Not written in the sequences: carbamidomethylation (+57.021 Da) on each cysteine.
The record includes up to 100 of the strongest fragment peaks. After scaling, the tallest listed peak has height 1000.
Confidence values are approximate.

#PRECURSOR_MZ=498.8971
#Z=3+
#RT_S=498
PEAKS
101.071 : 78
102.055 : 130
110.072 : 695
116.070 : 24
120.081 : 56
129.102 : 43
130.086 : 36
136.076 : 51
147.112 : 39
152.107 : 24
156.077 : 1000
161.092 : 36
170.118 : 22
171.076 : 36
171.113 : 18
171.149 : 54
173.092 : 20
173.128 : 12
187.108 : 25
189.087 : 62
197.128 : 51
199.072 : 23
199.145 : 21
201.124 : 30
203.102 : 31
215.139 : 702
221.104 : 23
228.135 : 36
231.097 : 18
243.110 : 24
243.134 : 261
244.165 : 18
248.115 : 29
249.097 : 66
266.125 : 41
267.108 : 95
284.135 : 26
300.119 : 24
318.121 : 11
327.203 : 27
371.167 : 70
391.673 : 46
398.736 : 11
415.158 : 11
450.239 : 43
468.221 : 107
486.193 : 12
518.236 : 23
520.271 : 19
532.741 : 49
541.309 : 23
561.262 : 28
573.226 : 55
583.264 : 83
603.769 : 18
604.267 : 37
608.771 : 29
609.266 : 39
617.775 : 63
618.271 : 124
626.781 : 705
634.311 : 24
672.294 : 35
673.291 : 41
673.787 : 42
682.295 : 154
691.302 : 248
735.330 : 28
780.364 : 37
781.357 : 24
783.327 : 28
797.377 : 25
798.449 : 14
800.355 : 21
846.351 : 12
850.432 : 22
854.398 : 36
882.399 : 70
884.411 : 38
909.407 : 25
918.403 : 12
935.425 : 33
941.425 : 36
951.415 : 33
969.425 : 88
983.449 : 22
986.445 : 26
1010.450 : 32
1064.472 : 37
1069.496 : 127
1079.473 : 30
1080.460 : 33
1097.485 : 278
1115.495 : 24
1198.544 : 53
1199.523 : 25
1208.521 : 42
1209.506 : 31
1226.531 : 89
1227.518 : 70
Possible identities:
  LESTESRSSFSQH | very strong
PTMs: none | Chemical formula: C61H95N19O25 | Calculated mass: 1493.6746 Da | Mass error: -3.5 ppm | Protein: Prelamin-A/C (LMNA, P02545) | Order not fixed by the main ion series: S6-S9
Assigned peaks: 101.071 [immonium Q], 102.055 [immonium E], 110.072 [immonium H], 120.081 [immonium F], 156.077 [y1], 161.092 [internal-ST-CO], 171.076 [internal-ST-H2O], 189.087 [internal-ST], 203.102 [internal-TE-CO], 215.139 [a2], 231.097 [internal-TE], 243.134 [b2], 266.125 [y2-H2O], 267.108 [y2-NH3], 284.135 [y2], 371.167 [y3], 468.221 [y8 2+], 518.236 [y4], 532.741 [y9 2+], 583.264 [y10 2+], 617.775 [y11-H2O 2+], 618.271 [y11-NH3 2+], 626.781 [y11 2+], 682.295 [y12-H2O 2+], 691.302 [y12 2+], 918.403 [y8-NH3], 935.425 [y8], 1064.472 [y9]

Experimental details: The sample was obtained from Homo sapiens. Recorded for this sample: method: Q Exactive, LC-MS/MS. Fragmentation mode: HCD.